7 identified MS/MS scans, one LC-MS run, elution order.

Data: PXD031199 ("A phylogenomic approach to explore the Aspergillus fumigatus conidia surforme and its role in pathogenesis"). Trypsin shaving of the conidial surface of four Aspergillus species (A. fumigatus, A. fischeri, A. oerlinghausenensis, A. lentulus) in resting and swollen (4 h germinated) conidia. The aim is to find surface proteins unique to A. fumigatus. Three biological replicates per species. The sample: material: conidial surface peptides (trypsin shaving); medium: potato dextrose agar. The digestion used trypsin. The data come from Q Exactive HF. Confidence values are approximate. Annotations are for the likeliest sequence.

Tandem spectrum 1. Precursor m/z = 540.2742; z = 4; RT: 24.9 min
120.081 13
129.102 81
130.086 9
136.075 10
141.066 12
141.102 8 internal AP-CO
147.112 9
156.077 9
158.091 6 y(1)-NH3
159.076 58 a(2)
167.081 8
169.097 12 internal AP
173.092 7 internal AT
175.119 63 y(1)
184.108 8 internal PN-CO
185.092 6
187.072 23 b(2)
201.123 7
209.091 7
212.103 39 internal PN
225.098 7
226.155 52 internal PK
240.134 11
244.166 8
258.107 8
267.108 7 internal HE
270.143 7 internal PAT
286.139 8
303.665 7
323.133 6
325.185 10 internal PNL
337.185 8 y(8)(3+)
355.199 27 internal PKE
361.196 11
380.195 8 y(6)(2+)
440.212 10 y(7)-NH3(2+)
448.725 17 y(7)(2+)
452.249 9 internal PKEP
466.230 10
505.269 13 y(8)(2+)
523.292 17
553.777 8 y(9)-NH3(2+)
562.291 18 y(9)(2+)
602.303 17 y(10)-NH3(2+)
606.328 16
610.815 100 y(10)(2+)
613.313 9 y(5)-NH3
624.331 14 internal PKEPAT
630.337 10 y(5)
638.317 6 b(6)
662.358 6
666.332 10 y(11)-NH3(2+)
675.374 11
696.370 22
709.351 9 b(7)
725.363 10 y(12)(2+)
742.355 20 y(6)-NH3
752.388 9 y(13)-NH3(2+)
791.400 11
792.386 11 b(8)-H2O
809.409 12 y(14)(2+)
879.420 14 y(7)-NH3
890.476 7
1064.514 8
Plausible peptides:
1. DAPKEPATQPNLHENNARR: 99%
Explained intensity: 66% | Residues whose order the peaks leave open: D1-A2, P3-E5, T8-Q9, N15-R18

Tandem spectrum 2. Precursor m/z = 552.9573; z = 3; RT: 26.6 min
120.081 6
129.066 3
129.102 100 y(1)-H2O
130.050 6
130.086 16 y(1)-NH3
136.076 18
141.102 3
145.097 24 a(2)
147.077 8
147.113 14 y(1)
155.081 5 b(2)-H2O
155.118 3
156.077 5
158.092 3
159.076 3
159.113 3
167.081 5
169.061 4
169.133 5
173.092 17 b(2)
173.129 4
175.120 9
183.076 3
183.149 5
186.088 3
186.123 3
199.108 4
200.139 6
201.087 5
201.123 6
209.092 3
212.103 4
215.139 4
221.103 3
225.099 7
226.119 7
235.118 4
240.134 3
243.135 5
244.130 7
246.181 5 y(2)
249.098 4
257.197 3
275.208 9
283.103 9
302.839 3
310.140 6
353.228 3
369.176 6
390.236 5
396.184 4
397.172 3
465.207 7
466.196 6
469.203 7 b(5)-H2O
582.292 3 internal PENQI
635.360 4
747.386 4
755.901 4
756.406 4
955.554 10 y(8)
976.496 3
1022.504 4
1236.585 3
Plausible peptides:
1. TAEANNTPENQIKVK: 90%
Explained intensity: 43% | Residues whose order the peaks leave open: T1-A2, E3-T7, P8-K13

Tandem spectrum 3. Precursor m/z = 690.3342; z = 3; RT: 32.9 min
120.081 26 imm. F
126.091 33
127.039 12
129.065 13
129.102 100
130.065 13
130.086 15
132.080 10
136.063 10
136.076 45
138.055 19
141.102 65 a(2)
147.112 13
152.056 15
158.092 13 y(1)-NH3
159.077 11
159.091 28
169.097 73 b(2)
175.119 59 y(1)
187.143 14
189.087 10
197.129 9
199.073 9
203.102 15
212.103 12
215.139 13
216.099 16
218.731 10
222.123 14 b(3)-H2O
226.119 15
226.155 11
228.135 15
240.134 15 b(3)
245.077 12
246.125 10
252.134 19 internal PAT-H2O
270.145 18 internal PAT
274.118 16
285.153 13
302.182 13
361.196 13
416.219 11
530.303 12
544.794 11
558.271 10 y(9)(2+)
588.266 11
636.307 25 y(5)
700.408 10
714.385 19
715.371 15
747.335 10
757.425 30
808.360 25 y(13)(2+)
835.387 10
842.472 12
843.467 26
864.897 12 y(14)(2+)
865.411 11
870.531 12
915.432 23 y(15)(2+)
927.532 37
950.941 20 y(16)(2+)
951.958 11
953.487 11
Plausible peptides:
1. APATLEQENHARDAEFNR: 90%
Explained intensity: 34% | Residues whose order the peaks leave open: A1-P2, E6-N9, H10-D13, A14-N17

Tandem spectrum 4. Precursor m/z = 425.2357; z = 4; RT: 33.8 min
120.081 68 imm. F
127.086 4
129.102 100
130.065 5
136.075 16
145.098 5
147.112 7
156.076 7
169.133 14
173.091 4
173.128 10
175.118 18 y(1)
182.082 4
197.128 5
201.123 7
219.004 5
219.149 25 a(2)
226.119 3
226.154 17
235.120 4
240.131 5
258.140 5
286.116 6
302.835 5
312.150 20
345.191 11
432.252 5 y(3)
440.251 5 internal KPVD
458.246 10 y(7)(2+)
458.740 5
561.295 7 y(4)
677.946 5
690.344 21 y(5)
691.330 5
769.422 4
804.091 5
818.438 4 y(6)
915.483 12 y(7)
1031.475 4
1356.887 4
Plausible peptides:
1. FVPKPVDPKEEKER: 90%
Explained intensity: 37% | Residues whose order the peaks leave open: F1-D7, K12-E13

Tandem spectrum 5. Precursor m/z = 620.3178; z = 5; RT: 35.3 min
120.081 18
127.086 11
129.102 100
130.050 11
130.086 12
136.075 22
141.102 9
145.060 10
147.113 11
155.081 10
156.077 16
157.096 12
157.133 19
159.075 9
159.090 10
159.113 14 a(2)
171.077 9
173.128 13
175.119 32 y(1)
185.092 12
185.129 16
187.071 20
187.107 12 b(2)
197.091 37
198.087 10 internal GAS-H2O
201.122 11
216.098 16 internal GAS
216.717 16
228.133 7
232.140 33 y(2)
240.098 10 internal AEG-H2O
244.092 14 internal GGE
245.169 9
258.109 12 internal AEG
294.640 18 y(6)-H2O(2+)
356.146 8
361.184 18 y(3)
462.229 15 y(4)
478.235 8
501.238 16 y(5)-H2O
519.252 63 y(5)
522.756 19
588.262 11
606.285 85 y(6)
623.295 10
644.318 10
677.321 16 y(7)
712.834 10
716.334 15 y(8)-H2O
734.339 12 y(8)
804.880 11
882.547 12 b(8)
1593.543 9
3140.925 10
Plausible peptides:
1. VSVQLARKPEPAEAKAEGATSGGEGASGTEGR: 90%
Explained intensity: 44% | Residues whose order the peaks leave open: V1-S2, V3-K8, P9-E24

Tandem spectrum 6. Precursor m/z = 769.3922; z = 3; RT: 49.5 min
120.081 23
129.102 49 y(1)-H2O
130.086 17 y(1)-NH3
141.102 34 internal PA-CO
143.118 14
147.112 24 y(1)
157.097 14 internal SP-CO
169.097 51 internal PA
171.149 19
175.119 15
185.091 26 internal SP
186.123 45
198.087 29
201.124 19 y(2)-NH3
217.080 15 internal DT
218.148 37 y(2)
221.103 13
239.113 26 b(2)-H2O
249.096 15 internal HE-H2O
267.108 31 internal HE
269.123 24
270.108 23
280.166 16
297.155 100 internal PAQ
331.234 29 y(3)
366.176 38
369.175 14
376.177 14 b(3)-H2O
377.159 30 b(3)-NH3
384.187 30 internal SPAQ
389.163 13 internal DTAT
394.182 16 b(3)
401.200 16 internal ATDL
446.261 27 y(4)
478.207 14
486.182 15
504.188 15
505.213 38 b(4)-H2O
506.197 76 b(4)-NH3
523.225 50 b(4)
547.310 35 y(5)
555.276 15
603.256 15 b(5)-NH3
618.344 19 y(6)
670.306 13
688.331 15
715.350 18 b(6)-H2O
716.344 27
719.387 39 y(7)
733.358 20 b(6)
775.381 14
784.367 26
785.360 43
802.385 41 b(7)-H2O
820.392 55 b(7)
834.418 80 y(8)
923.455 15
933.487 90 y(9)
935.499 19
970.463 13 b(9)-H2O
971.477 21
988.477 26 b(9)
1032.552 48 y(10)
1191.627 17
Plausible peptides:
1. QQHEPLSPAQSAVVDTATDLAK: 99%
Explained intensity: 71% | Residues whose order the peaks leave open: Q1-H3, P5-L6, P8-A9, Q10-A12

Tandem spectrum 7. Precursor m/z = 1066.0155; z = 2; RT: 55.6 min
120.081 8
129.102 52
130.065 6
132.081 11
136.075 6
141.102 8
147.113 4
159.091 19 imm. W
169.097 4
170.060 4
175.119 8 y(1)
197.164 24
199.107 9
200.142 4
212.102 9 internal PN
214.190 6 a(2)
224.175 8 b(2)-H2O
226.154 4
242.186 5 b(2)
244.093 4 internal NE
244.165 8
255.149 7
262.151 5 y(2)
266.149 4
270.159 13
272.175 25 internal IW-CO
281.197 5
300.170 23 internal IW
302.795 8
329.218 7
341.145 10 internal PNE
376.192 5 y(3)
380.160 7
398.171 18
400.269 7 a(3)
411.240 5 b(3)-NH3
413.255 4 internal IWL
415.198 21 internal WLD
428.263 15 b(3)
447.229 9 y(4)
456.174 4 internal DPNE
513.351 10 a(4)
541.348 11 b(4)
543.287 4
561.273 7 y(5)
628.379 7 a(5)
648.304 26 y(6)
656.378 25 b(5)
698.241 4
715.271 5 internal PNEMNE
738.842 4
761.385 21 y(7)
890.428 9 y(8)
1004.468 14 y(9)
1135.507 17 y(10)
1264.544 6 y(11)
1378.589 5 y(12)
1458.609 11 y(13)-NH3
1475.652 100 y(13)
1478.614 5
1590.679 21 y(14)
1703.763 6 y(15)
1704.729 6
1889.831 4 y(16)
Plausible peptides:
1. KIWLDPNEMNEISNANSR: 99%
Explained intensity: 67% | Residues whose order the peaks leave open: K1-I2